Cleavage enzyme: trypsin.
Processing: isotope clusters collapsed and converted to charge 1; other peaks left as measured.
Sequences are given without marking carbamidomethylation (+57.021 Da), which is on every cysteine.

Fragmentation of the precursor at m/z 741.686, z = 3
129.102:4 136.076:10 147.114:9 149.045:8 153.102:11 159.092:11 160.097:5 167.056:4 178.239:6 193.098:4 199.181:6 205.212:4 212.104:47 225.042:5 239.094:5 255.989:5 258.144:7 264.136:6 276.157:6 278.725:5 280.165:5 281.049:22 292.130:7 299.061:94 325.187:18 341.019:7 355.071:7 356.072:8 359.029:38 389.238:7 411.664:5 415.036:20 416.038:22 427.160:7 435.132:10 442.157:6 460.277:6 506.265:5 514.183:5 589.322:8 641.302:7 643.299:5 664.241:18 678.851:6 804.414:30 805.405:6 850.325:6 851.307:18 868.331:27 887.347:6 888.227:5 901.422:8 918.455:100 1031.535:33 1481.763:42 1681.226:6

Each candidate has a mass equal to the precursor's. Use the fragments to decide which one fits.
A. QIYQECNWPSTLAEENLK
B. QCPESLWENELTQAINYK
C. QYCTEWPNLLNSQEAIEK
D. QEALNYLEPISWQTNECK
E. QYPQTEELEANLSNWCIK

Choice C (QYCTEWPNLLNSQEAIEK).

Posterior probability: 0.99
Fragment annotation: y1-H2O (129.102) | immonium Y (136.076) | y1 (147.114) | immonium W (159.092) | internal PN (212.104) | y2-H2O (258.144) | a2 (264.136) | y2 (276.157) | b2 (292.130) | internal PNL (325.187) | y3 (389.238) | b3-NH3 (435.132) | y4 (460.277) | y5 (589.322) | b5-H2O (664.241) | y7 (804.414) | b6-H2O (850.325) | b6-NH3 (851.307) | b6 (868.331) | y8-NH3 (901.422) | y8 (918.455) | y9 (1031.535)